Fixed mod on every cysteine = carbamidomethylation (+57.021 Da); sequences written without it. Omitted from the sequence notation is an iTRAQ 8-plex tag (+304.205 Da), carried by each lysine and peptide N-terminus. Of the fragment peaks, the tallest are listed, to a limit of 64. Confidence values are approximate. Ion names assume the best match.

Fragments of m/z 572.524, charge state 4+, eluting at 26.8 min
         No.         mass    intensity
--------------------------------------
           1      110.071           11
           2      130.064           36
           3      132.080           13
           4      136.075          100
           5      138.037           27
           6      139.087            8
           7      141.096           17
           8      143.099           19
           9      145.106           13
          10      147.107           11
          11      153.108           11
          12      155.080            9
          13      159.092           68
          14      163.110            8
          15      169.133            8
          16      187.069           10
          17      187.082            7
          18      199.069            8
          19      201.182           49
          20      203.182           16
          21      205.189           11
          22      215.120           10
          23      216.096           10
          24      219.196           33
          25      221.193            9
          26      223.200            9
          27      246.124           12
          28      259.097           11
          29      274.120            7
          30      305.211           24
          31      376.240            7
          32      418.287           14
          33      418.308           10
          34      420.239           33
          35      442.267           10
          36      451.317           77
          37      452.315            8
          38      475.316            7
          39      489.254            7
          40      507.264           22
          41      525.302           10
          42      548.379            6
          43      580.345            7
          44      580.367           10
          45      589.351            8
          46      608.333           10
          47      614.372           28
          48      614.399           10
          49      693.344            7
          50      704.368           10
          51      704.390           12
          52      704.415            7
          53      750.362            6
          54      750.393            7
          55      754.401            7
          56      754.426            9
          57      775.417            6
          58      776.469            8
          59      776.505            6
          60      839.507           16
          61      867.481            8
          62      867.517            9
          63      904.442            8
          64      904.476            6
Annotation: 136.075 = immonium Y | 159.092 = immonium W | 305.211 = tag ion | 420.239 = b1 | 451.317 = y1 | 489.254 = b2-H2O | 507.264 = b2 | 614.372 = y2 | 693.344 = b3 | 750.362 = b4
Rank 1: N[Deamidated]SWGESWGEDGYYK, moderate, 70%

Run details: Organism of origin: Arachis hypogaea. Recorded for this sample: run type: fraction series; material: shell; extract: high-pH reversed-phase peptide fraction; itraq channels: mixed treatment conditions. Protease for the digest: trypsin. Data acquired on TripleTOF 5600.